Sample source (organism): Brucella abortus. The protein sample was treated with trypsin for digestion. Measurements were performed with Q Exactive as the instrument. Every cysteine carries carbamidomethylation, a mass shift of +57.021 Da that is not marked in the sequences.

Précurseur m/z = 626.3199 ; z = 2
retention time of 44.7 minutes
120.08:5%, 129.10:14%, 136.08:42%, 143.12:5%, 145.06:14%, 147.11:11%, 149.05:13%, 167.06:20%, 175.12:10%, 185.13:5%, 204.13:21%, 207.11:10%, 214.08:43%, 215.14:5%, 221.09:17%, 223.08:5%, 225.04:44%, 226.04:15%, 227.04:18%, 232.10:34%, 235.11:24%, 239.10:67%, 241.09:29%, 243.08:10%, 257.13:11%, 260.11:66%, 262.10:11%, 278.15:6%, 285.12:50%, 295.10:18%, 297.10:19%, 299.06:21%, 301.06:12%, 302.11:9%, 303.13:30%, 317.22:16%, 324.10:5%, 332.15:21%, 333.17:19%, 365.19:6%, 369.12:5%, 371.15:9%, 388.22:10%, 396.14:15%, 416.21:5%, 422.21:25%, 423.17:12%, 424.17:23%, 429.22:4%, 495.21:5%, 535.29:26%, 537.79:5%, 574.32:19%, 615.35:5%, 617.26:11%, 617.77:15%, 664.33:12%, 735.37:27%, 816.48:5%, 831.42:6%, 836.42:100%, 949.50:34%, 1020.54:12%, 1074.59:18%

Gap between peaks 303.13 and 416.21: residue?
The interval measures 113.08 and matches leucine or isoleucine (L/I), residue mass 113.08.

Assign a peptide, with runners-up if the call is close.
SGSAITAEIGSMK (confidence 0.99)

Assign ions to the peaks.
- y(1)-H2O, 129.10
- b(2), 145.06
- y(1), 147.11
- b(3)-H2O, 214.08
- y(2), 278.15
- b(4)-H2O, 285.12
- b(4), 303.13
- y(3), 365.19
- a(5), 388.22
- b(5), 416.21
- y(4), 422.21
- y(5), 535.29
- y(6), 664.33
- y(7), 735.37
- y(8), 836.42
- y(9), 949.50
- y(10), 1020.54

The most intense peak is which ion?
m/z 836.42 is y(8): the last 8 residues (TAEIGSMK), charge 1+.

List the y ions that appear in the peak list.
y1, y2, y3, y4, y5, y6, y7, y8, y9 and y10.